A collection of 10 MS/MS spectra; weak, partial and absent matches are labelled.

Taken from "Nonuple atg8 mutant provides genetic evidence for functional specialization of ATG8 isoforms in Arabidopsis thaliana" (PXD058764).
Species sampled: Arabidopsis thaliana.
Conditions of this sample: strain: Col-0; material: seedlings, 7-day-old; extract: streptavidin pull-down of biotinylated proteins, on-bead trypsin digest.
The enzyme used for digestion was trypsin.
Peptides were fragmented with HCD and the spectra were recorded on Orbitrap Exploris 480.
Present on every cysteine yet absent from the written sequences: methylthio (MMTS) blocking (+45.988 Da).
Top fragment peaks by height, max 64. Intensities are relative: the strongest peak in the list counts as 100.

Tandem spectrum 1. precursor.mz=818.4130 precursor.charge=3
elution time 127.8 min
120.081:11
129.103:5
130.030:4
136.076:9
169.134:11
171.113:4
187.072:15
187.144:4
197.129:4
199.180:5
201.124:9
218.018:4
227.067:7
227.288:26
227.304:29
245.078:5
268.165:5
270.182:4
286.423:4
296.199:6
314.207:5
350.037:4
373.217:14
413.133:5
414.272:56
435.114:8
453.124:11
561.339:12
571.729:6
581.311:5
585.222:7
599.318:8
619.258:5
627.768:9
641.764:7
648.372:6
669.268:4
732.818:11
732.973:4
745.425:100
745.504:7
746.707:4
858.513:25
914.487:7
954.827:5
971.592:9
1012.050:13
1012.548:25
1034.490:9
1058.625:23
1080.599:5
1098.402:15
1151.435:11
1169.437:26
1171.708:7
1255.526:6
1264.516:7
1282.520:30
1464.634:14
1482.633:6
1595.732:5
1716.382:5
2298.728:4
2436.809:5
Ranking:
1) EDGEPVGYNDALISILPSFPGIK with a sodium ion in place of a proton (+21.982 Da); the site is not settled, 90%
Peak labels:
120.081	immonium F
129.103	y1-H2O
136.076	immonium Y
169.134	int PV-CO
171.113	int GI
187.072	int DA
197.129	int PV
201.124	int IS
227.067	b2-H2O
245.078	b2
268.165	int PGI
296.199	int LIS-H2O
314.207	int LIS
373.217	y7²⁺
414.272	y4
435.114	b4-H2O
453.124	b4
561.339	y5
599.318	int PSFPGI
648.372	y6
745.425	y7
858.513	y8
971.592	y9
1058.625	y10
1098.402	b10
1151.435	b11-H2O
1169.437	b11
1171.708	y11
1264.516	b12-H2O
1282.520	b12
1464.634	b14-H2O
1482.633	b14
1595.732	b15

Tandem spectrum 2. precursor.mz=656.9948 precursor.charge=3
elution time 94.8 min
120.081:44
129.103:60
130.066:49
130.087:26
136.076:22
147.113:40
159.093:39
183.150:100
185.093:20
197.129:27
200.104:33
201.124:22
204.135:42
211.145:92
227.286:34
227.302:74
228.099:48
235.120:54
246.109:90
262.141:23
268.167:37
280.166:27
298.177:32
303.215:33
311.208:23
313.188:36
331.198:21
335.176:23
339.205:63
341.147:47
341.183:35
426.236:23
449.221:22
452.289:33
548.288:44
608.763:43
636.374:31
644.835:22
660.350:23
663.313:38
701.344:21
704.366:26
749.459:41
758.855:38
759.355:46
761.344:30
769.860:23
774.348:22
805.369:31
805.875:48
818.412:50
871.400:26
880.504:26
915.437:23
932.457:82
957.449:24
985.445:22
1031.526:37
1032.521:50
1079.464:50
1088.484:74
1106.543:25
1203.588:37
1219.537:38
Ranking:
1) LPLGAPSLMMSPQ(-17.03)DVNMGK, 35%
2) something else, 65%
Peak labels:
129.103	y1-H2O
130.087	y1-NH3
147.113	y1
183.150	a2
204.135	y2
211.145	b2
268.167	int PLG
280.166	int PSL-H2O
298.177	int PSL
335.176	y3
339.205	int PLGA
449.221	y4
452.289	b5
548.288	y5
636.374	b7
663.313	y6
749.459	b8
774.348	y7
871.400	y8
880.504	b9

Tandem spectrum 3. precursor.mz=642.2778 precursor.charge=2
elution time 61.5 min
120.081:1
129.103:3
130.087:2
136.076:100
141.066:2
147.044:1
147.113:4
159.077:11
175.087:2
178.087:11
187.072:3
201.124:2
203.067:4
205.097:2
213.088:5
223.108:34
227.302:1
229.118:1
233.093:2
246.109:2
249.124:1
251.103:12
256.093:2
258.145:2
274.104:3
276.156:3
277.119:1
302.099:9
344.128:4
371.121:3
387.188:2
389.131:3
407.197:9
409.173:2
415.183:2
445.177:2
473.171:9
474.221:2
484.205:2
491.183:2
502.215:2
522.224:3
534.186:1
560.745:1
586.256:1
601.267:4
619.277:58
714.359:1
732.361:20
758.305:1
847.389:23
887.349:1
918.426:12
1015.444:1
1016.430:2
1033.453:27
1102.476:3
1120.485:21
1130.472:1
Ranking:
1) YSN(+0.98)ADLPDMEK, 99%
Explained intensity: 90%
Order not fixed by the main ion series: none
Peak labels:
129.103	y1-H2O
130.087	y1-NH3
136.076	immonium Y
147.113	y1
159.077	int N(+0.98)A-CO
187.072	int N(+0.98)A
201.124	int DL-CO
203.067	int SN(+0.98)
213.088	int PD
223.108	a2
229.118	int DL
233.093	b2-H2O
251.103	b2
256.093	int SN(+0.98)A-H2O
258.145	y2-H2O
274.104	int SN(+0.98)A
276.156	y2
302.099	int N(+0.98)AD
344.128	int PDM
389.131	int SN(+0.98)AD
407.197	y3
415.183	int N(+0.98)ADL
473.171	int PDME
522.224	y4
534.186	b5-H2O
560.745	y10²⁺
601.267	y5-H2O
619.277	y5
732.361	y6
847.389	y7
918.426	y8
1015.444	y9-H2O
1016.430	y9-NH3
1033.453	y9
1102.476	y10-H2O
1120.485	y10

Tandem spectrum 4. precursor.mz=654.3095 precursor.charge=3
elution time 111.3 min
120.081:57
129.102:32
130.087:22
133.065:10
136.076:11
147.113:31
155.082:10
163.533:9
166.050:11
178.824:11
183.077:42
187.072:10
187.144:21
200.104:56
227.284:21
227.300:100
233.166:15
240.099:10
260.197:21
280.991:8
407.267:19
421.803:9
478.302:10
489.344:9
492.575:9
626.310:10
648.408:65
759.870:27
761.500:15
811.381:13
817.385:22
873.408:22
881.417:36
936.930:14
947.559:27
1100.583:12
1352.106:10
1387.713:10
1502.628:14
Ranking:
1) AQQDMGETMGELGLAFIK, carrying a sodium ion in place of a proton (+21.982 Da) at an undetermined site, 90%
Peak labels:
120.081	immonium F
129.102	y1-H2O
130.087	y1-NH3
147.113	y1
183.077	b2-NH3
187.072	int GE
200.104	b2
260.197	y2
407.267	y3
478.302	y4
648.408	y6
759.870	y14²⁺
761.500	y7
817.385	y15²⁺
881.417	y16²⁺
936.930	y17-NH3²⁺
947.559	y9

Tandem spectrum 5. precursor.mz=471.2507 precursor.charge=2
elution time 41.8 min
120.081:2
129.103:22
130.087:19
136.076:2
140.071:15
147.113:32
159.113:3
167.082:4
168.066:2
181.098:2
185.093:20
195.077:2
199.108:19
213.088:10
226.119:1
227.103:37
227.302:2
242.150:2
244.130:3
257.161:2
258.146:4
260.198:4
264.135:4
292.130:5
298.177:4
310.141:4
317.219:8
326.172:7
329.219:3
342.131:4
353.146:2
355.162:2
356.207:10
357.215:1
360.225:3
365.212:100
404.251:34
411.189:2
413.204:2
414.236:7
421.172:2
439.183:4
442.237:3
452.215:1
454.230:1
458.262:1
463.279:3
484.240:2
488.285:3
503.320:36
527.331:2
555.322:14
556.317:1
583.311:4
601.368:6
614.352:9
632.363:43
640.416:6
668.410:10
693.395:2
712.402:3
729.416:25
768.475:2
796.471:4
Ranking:
1) ET(-18.01)PEVSGLK, 60%
2) E(-18.01)TPEVSGLK, 30%
The peaks do not settle the modification site.
Peak labels for the first candidate:
129.103	y1-H2O
130.087	y1-NH3
147.113	y1
181.098	int T(-18.01)P
185.093	a2
195.077	b2-H2O
199.108	int PE-CO
213.088	b2
226.119	int VSG-H2O
227.103	int PE
244.130	int VSG
258.146	int SGL
260.198	y2
292.130	b3-H2O
310.141	b3
317.219	y3
326.172	int PEV
356.207	y7-H2O²⁺
357.215	int VSGL
365.212	y7²⁺
404.251	y4
411.189	a4
413.204	int PEVS
421.172	b4-H2O
439.183	b4
503.320	y5
583.311	int PEVSGL
614.352	y6-H2O
632.363	y6
729.416	y7

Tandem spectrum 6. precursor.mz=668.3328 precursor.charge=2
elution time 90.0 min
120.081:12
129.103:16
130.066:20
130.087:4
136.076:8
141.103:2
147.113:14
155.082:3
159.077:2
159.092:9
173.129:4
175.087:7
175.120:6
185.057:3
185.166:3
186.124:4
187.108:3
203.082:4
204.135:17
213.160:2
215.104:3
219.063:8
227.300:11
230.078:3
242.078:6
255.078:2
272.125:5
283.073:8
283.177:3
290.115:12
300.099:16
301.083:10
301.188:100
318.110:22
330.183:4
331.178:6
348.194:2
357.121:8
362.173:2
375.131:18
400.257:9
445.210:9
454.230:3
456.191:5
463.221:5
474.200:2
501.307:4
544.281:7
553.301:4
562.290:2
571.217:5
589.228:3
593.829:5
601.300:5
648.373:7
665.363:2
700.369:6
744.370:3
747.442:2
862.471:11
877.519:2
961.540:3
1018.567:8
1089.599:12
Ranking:
1) DW(+15.99)GVDVFTVPGK, 75%
2) something else, 25%
Peak labels:
120.081	immonium F
129.103	y1-H2O
130.087	y1-NH3
147.113	y1
155.082	int PG
159.092	immonium W
186.124	y2-H2O
187.108	y2-NH3
204.135	y2
215.104	int VD
272.125	int GVD
283.177	y3-H2O
290.115	a2
300.099	b2-H2O
301.188	y3
318.110	b2
330.183	int VFT-H2O
348.194	int VFT
357.121	b3-H2O
362.173	int DVF
375.131	b3
400.257	y4
456.191	b4-H2O
463.221	int DVFT
474.200	b4
501.307	y5
571.217	b5-H2O
589.228	b5
648.373	y6
747.442	y7
862.471	y8
961.540	y9
1018.567	y10

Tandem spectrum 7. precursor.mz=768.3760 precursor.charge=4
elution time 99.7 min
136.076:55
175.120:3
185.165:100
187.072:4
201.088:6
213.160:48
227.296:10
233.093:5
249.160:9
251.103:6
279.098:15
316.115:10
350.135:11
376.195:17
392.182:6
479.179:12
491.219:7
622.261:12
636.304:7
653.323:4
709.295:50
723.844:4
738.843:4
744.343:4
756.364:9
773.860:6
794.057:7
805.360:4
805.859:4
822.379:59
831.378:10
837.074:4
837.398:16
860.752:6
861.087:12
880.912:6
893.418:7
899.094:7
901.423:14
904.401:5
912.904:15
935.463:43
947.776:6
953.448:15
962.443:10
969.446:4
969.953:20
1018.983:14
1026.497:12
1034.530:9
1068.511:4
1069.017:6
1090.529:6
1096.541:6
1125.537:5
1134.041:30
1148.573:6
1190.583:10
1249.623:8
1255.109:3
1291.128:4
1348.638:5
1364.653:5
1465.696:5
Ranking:
1) VLYDAEISQIHQSVTDTNVILSMDNSR plus a sodium ion in place of a proton (+21.982 Da), site not determined, 90%
Peak labels:
136.076	immonium Y
175.120	y1
185.165	a2
187.072	int DA
201.088	int AE
213.160	b2
251.103	int YD-CO
279.098	int YD
316.115	int DAE
350.135	int YDA
376.195	y3
392.182	int LYD
479.179	int YDAE
491.219	y4
622.261	y5
709.295	y6
744.343	y13²⁺
756.364	y20³⁺
794.057	y21³⁺
805.360	y7-NH3
822.379	y7
837.074	y22³⁺
837.398	y15²⁺
860.752	y23³⁺
861.087	y23³⁺ isotope
899.094	y24³⁺
901.423	y16²⁺
935.463	y8
953.448	y25³⁺
969.953	y17²⁺
1018.983	b18²⁺
1026.497	y18²⁺
1034.530	y9
1068.511	b19²⁺
1069.017	b19²⁺ isotope
1090.529	y19²⁺
1125.537	y20-NH3²⁺
1134.041	y20²⁺
1148.573	y10
1190.583	y21²⁺
1249.623	y11
1255.109	y22²⁺

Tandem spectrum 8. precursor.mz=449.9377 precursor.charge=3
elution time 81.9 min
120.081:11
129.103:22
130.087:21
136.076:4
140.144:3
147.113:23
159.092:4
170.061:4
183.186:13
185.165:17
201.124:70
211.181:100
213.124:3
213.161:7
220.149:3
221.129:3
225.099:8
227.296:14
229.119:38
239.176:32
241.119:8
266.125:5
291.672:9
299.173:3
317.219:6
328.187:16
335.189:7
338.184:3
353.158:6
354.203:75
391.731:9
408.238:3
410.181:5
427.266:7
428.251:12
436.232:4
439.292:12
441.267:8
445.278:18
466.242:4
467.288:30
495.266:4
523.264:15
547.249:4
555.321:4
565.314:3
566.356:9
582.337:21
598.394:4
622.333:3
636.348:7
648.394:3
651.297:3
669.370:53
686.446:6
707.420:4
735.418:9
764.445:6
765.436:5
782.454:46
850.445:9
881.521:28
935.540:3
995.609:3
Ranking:
1) (+26.02)-IVDIVLSHQGIK, 85%
2) something else, 15%
Explained intensity: 83%
Order not fixed by the main ion series: I1-V2, G10-I11
Peak labels:
129.103	y1-H2O
130.087	y1-NH3
147.113	y1
185.165	int IV-CO
201.124	int LS
211.181	a2
213.161	int IV
225.099	int SH
229.119	int DI
239.176	b2
266.125	int HQ
291.672	y5²⁺
299.173	int QGI
317.219	y3
328.187	int VDI
335.189	y6²⁺
338.184	int LSH
353.158	int SHQ
354.203	b3
391.731	y7²⁺
410.181	int SHQG
427.266	y4-H2O
428.251	y4-NH3
436.232	int HQGI
439.292	a4
441.267	y8²⁺
445.278	y4
466.242	int LSHQ
467.288	b4
555.321	y10²⁺
565.314	y5-NH3
566.356	b5
582.337	y5
669.370	y6
764.445	y7-H2O
782.454	y7
881.521	y8

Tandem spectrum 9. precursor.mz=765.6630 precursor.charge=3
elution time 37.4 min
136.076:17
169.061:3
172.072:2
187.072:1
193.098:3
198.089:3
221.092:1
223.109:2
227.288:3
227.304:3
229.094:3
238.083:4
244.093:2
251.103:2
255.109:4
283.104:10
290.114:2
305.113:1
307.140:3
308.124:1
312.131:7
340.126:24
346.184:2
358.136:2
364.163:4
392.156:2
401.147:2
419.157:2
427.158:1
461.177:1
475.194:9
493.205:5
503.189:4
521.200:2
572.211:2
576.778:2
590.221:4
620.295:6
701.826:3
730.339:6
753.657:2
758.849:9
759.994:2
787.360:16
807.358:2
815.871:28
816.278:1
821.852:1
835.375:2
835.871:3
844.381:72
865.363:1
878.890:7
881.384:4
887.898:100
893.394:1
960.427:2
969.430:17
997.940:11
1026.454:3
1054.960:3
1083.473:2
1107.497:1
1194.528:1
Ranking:
1) EGGGGYSGGGGGYSSR(+28.03)GGGGGSYGGGR, 85%
2) something else, 15%
Explained intensity: 87%
Order not fixed by the main ion series: S15-R16, G21-Y23, G24-R27
Peak labels:
136.076	immonium Y
169.061	b2-H2O
172.072	int GGG
187.072	b2
193.098	int GY-CO
221.092	int GY
223.109	int YS-CO
229.094	int GGGG
244.093	b3
251.103	int YS
283.104	b4-H2O
290.114	int GYS-H2O
308.124	int GYS
340.126	b5-H2O
346.184	y4
358.136	b5
493.205	a6
503.189	b6-H2O
521.200	b6
576.778	y13²⁺
590.221	b7-H2O
620.295	y14²⁺
701.826	y15²⁺
730.339	y16²⁺
758.849	y17²⁺
759.994	parent-NH3³⁺
787.360	y18²⁺
807.358	y19-NH3²⁺
815.871	y19²⁺
821.852	b20²⁺
835.375	y20-H2O²⁺
835.871	y20-NH3²⁺
844.381	y20²⁺
878.890	y21-H2O²⁺
881.384	y11
887.898	y21²⁺
960.427	y22-H2O²⁺
969.430	y22²⁺
997.940	y23²⁺
1026.454	y24²⁺
1054.960	y25²⁺
1083.473	y26²⁺

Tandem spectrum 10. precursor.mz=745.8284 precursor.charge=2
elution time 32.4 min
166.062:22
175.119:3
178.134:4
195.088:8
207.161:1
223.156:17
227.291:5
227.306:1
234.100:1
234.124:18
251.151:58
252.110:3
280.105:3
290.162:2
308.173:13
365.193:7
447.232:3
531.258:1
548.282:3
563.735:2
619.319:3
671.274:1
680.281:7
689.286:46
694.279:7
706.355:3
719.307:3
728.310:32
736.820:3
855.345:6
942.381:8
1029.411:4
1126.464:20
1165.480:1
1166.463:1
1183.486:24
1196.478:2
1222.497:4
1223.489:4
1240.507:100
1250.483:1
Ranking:
1) LHGGPSSCSATGTNR, 99%
Explained intensity: 77%
Order not fixed by the main ion series: G12-N14
Peak labels:
175.119	y1
195.088	int HG
223.156	a2
251.151	b2
252.110	int HGG
290.162	b3-H2O
308.173	b3
365.193	b4
447.232	y4
548.282	y5
563.735	y11²⁺
619.319	y6
680.281	y14-H2O²⁺
689.286	y14²⁺
706.355	y7
736.820	parent-H2O²⁺
855.345	y8
942.381	y9
1029.411	y10
1126.464	y11
1165.480	y12-H2O
1166.463	y12-NH3
1183.486	y12
1222.497	y13-H2O
1223.489	y13-NH3
1240.507	y13